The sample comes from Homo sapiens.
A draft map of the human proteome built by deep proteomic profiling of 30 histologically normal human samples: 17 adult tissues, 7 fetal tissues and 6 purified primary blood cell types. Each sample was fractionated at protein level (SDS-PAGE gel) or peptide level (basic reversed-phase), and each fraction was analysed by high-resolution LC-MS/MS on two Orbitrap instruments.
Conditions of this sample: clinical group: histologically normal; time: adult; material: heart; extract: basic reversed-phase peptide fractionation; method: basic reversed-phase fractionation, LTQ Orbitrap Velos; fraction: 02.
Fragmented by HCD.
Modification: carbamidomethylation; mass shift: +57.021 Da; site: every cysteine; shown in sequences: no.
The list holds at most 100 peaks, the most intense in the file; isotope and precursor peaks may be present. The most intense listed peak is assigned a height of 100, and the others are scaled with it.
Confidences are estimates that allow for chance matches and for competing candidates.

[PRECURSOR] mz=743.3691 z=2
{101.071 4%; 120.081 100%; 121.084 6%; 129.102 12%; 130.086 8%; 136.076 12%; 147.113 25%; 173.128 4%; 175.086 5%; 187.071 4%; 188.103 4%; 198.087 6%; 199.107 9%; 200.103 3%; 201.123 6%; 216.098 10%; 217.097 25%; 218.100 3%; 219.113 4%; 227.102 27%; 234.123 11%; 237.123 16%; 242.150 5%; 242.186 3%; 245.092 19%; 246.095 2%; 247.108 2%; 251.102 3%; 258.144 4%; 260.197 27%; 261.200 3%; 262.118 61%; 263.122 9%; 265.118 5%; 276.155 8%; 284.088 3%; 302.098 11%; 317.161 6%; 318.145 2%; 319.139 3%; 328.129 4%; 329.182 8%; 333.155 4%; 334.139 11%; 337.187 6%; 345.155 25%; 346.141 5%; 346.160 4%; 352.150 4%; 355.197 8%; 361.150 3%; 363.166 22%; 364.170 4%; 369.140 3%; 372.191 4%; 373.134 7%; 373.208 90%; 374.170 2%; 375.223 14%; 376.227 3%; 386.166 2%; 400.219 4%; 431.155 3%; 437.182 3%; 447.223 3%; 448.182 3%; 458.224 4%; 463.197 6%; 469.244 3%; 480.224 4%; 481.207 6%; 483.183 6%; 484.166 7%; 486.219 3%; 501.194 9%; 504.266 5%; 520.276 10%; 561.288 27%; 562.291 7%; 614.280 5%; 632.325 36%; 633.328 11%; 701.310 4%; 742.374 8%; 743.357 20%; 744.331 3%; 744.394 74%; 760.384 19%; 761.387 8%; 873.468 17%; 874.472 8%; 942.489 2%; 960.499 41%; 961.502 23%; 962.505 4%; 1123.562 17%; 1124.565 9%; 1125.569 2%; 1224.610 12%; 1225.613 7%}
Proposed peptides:
#1 FNTYSIQAGEDLK (very strong, 99%)
Elemental formula: C66H100N16O23
Calculated monoisotopic mass: 1484.7147 Da
Bonds covered: 11 of 12
Protein's organism: Homo sapiens
Measured neutral mass: 1484.724 Da
Order not shown by the fragments: F1-N2
Fragment matches:
101.071  immonium Q
120.081  immonium F
121.084  immonium F 13C
129.102  y1-H2O
130.086  y1-NH3
136.076  immonium Y
147.113  y1
173.128  SI-CO internal
187.071  GE internal
188.103  NT-CO internal
198.087  NT-H2O internal
200.103  QA internal
201.123  SI internal
216.098  NT internal
234.123  a2
237.123  TY-CO internal
242.150  IQ internal
242.186  y2-H2O
245.092  b2-NH3
246.095  b2-NH3 13C
247.108  TY-H2O internal
251.102  YS internal
260.197  y2
261.200  y2 13C
262.118  b2
263.122  b2 13C
265.118  TY internal
284.088  GED-H2O internal
302.098  GED internal
329.182  SIQ internal
334.139  TYS-H2O internal
345.155  b3-H2O
346.141  b3-NH3
346.160  b3-H2O 13C
352.150  TYS internal
363.166  b3
364.170  b3 13C
373.134  AGED internal
375.223  y3
376.227  y3 13C
386.166  QAGE internal
400.219  SIQA internal
504.266  y4
561.288  y5
562.291  y5 13C
632.325  y6
633.328  y6 13C
760.384  y7
761.387  y7 13C
873.468  y8
874.472  y8 13C
942.489  y9-H2O
960.499  y9
961.502  y9 13C
962.505  y9 13C2
1123.562  y10
1124.565  y10 13C
1125.569  y10 13C2
1224.610  y11
1225.613  y11 13C